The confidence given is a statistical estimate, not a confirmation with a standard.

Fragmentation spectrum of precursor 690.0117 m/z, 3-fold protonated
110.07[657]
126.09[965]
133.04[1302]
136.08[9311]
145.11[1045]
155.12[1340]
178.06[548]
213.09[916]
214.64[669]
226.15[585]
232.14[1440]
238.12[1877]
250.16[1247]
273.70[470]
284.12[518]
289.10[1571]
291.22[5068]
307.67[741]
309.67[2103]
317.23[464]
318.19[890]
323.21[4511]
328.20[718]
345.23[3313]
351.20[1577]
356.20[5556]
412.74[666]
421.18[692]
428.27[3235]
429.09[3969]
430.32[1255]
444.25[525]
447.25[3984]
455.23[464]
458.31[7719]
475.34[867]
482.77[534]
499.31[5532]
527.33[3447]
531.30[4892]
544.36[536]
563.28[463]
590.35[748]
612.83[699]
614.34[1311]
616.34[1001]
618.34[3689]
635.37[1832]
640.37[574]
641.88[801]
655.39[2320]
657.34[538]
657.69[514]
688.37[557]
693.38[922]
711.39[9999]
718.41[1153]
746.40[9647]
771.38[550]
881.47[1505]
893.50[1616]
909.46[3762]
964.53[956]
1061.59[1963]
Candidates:
1) [iTRAQ4plex]-SILC[Carbamidomethyl]QYPAS[Phospho]LPDAHK[iTRAQ4plex] (99%)
Elemental formula: C83[13C]6H143N22[15N]2O28PS | Precursor error: +1.4 ppm | Intensity explained: 74% | Bonds covered: 12 of 14
Assignments:
110.07 → immonium H
133.04 → immonium C(cam)
136.08 → immonium Y
145.11 → whole tag
213.09 → internal PD
214.64 → y2++
232.14 → b1
250.16 → y3++
284.12 → internal PDA
289.10 → internal C[Carbamidomethyl]Q
291.22 → y1
307.67 → y4++
317.23 → a2
345.23 → b2
356.20 → y5++
412.74 → y6++
421.18 → internal PDAH
428.27 → y2
430.32 → a3
447.25 → y7-H3PO4++
458.31 → b3
482.77 → y8-H3PO4++
499.31 → y3
531.30 → y9-H3PO4++
590.35 → a4
612.83 → y10-H3PO4++
614.34 → y4
618.34 → b4
693.38 → y5-H2O
711.39 → y5
718.41 → a5
746.40 → b5
881.47 → a6
893.50 → y7-H3PO4
909.46 → b6
964.53 → y8-H3PO4
1061.59 → y9-H3PO4

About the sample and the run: Taxonomy: Homo sapiens. The proteins had been digested by trypsin. Which instrument? LTQ Orbitrap Velos.